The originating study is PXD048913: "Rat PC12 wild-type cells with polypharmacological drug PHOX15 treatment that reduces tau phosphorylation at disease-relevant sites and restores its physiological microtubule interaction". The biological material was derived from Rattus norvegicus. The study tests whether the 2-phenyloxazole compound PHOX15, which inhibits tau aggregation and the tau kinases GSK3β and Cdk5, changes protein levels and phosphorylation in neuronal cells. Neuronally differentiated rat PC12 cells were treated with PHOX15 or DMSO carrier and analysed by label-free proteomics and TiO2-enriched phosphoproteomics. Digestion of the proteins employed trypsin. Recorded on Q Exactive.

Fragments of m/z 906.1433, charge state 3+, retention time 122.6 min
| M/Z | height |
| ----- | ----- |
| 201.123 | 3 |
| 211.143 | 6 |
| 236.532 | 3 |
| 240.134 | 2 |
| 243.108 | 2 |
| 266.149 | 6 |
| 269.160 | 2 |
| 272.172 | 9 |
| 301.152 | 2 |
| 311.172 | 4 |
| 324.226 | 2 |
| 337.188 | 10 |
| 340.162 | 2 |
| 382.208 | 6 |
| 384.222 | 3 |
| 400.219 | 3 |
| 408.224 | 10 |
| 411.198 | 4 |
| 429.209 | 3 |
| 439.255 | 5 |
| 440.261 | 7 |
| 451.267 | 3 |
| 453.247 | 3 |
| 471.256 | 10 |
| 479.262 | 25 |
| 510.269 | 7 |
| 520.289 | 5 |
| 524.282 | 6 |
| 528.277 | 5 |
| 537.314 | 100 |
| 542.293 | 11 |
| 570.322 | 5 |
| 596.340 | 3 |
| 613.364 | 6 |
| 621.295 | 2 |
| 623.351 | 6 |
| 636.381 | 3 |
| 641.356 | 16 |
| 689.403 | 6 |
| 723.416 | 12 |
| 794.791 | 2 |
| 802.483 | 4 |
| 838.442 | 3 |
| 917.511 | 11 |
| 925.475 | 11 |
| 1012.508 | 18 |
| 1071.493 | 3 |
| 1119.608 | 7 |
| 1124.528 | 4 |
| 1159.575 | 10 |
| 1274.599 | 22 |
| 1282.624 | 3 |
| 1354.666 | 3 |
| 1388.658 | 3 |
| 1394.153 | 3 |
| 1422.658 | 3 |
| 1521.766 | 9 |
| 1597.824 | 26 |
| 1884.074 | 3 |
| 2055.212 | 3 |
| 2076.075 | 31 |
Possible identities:
1) AGLSAAAVPPAAAAPLLDFSSDSVPPAPR	90%
PTMs: none
Molecular formula: C122H194N32O38
Calculated monoisotopic mass: 2715.4232 Da
Taxon: Rattus norvegicus
Observed mass: 2715.408 Da
Order taken from the database: A1-A5, P9-A14, P15-L17, P26-A27, P28-R29
Assigned peaks: 272.172: y2, 440.261: y4, 537.314: y5, 269.160: y5²⁺, 636.381: y6, 723.416: y7, 838.442: y8, 925.475: y9, 1012.508: y10, 1159.575: y11, 1274.599: y12, 1597.824: y15, 2076.075: y21, 400.219: b5, 471.256: b6, 542.293: b7, 641.356: b8, 1119.608: b14, 520.289: y5-NH3, 311.172: b4-H2O, 382.208: b5-H2O, 453.247: b6-H2O, 524.282: b7-H2O, 623.351: b8-H2O, 613.364: a8, 201.123: int LS, 211.143: int PL, 240.134: int PAA, 266.149: int PPA, 301.152: int SAAA, 324.226: int PLL, 337.188: int PPAA, 408.224: int PPAAA, 439.255: int PLLD, 479.262: int PPAAAA